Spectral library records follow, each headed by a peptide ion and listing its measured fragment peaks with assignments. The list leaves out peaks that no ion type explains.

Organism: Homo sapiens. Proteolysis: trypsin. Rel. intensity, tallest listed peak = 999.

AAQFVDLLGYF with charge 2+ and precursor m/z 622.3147
271.1390 613 b3
329.1463 381 y2
362.1695 325 internal-FVD
386.1671 681 y3
399.2227 421 internal-DLLG
499.2606 362 y4
500.2516 280 b5-NH3
517.2775 999 b5
612.3466 290 y5
632.2994 728 b6
727.3772 726 y6
745.3870 521 b7
858.4695 386 b8
915.4907 792 b9
Chance of being right: 99%